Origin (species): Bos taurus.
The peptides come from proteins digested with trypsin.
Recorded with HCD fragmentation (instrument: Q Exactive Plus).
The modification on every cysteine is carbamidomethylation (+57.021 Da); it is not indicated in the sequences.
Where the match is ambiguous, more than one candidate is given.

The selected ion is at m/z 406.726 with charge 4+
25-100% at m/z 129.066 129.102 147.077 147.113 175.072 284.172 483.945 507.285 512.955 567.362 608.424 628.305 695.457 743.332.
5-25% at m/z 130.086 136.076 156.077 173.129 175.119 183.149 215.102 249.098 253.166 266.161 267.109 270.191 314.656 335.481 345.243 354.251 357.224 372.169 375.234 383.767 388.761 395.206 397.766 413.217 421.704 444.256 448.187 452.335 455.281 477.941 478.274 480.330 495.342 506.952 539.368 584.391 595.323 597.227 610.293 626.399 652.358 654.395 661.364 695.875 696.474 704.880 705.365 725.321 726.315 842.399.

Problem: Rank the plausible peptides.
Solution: SSLRPIKVDSQEHK, confident, 99%

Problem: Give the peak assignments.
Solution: 147.113 = y1; 284.172 = y2; 413.217 = y3; 628.305 = y5; 314.656 = y5++; 743.332 = y6; 372.169 = y6++; 842.399 = y7; 421.704 = y7++; 483.945 = y12+++; 512.955 = y13+++; 175.072 = b2; 444.256 = b4; 654.395 = b6; 129.102 = y1-H2O; 130.086 = y1-NH3; 266.161 = y2-H2O; 395.206 = y3-H2O; 610.293 = y5-H2O; 725.321 = y6-H2O; 147.077 = a2; 626.399 = a6; 357.224 = internal-SLR; 480.330 = internal-LRPI; 495.342 = internal-RPIK